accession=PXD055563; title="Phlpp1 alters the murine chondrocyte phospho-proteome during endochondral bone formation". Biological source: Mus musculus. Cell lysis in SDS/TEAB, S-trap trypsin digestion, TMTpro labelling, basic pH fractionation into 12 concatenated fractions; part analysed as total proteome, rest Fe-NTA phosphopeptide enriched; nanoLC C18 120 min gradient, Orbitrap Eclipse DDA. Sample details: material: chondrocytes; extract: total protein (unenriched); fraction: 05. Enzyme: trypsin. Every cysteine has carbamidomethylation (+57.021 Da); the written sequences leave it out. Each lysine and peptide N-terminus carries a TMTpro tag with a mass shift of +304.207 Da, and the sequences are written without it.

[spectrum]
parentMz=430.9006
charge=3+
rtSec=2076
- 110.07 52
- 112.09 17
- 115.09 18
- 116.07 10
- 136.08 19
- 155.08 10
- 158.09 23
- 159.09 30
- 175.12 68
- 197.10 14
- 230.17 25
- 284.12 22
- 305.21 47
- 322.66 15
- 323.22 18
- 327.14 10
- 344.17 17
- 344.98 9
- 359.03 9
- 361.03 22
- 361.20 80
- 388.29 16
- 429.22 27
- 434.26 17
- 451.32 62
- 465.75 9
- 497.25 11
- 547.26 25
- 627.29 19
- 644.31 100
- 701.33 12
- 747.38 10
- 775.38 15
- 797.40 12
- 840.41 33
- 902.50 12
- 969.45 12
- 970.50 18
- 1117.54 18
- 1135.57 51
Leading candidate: EGRPGEWR, probability 0.99
Modifications: only the fixed ones
Calculated monoisotopic mass: 1289.6801 Da
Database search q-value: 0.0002
Protein match: Proline and serine-rich protein 2 (Proser2, Q8C5R2)
Residues: 227-234
Measured neutral mass: 1289.680 Da
What each peak is: y5 644.31, y2 361.20, y1 175.12, cleaved tag 305.21, y7-NH3 840.41, immonium W 159.09, y7++ 429.22, y4 547.26, y1-NH3 158.09, internal-PGE 284.12, y5-NH3 627.29, b1 434.26, immonium R-NH3 112.09, y2-NH3 344.17, y5++ 322.66, internal-PG 155.08, b6++ 465.75